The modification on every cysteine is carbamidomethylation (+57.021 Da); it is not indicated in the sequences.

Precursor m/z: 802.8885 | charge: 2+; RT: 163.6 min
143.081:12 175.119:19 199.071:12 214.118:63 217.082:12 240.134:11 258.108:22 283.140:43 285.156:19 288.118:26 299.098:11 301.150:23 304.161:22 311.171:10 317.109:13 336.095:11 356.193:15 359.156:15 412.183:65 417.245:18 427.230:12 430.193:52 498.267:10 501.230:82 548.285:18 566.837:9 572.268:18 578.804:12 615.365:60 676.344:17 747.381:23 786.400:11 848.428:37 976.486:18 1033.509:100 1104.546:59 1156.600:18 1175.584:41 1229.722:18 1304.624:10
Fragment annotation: 143.081 int(AA), 175.119 y1+, 199.071 int(SE-H2O), 214.118 b2+, 217.082 int(SE), 283.140 b3-H2O+, 288.118 int(SEA), 301.150 b3+, 304.161 y2+, 359.156 int(SEAA), 412.183 b4-H2O+, 417.245 y3+, 430.193 b4+, 501.230 b5+, 548.285 y4+, 572.268 b6+, 676.344 y5+, 747.381 y6+, 848.428 y7+, 976.486 y8+, 1033.509 y9+, 1104.546 y10+, 1175.584 y11+, 1304.624 y12+
Possible peptides:
* [Carbamyl]-GLSEAAGQTAQMLER (99%)
Mods: carbamylation on the N-terminus
Formula: C64H109N21O25S
Theoretical neutral mass: 1603.7624 Da
Cleavages seen: 13 of 14
Order not fixed by the main ion series: G1-L2

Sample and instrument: The sample under study is from Homo sapiens. Conditions of this sample: material: cells; strain: 143B.TK- and its rho0 derivative (mixed); method: SILAC labelling, Q Exactive; silac mix: rho0 cells versus parental 143B.TK- cells. Proteolysis was carried out with trypsin. Peptide fragmentation: HCD.